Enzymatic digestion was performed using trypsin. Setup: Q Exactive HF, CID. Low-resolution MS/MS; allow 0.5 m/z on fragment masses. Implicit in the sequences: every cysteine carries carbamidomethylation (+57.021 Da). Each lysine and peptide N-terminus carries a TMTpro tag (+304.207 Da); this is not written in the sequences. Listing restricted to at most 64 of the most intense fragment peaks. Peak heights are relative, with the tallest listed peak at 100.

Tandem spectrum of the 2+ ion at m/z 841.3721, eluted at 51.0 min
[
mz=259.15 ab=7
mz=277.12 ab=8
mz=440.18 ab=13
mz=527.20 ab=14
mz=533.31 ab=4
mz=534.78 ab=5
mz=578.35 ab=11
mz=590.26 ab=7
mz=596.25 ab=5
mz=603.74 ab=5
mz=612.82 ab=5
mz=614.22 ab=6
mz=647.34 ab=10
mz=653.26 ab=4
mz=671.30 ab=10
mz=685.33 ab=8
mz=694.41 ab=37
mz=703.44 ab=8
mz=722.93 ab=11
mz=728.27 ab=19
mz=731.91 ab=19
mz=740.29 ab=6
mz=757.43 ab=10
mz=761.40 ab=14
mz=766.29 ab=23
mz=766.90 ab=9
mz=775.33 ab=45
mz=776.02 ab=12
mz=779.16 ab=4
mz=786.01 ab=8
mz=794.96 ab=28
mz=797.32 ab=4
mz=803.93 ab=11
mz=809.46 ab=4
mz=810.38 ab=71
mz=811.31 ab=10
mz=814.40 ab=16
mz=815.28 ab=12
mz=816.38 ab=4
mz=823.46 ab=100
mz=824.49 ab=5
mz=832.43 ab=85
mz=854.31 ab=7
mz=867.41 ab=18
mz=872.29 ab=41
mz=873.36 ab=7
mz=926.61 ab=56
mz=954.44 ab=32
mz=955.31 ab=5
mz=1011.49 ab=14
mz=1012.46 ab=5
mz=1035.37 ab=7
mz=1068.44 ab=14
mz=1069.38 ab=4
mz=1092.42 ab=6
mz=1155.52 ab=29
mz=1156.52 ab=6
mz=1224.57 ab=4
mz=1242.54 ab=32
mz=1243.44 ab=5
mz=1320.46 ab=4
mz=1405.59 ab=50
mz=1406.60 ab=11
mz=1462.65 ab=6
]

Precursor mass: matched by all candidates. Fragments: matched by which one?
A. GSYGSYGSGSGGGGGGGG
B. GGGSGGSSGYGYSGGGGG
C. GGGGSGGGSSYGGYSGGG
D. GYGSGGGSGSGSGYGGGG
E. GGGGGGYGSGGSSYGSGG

Choice E, GGGGGGYGSGGSSYGSGG. The counts of b and y ions that match are 3 for A, 1 for B, 7 for C, 1 for D and 23 for E.

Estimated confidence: 0.99
Assigned peaks: 277.12 is y4, 440.18 is y5, 527.20 is y6, 614.22 is y7, 671.30 is y8, 728.27 is y9, 815.28 is y10, 872.29 is y11, 1035.37 is y12, 1092.42 is y13, 1320.46 is y17, 533.31 is b4, 590.26 is b5, 647.34 is b6, 810.38 is b7, 867.41 is b8, 954.44 is b9, 1011.49 is b10, 1068.44 is b11, 1155.52 is b12, 1242.54 is b13, 1405.59 is b14, 1462.65 is b15, 259.15 is y4-H2O, 596.25 is y7-H2O, 653.26 is y8-H2O, 797.32 is y10-H2O, 854.31 is y11-H2O, 1224.57 is b13-H2O, 832.43 is prec-H2O++, 811.31 is b7 M+1, 816.38 is y10 M+1, 873.36 is y11 M+1, 955.31 is b9 M+1, 1012.46 is b10 M+1, 1069.38 is b11 M+1, 1156.52 is b12 M+1, 1243.44 is b13 M+1, 1406.60 is b14 M+1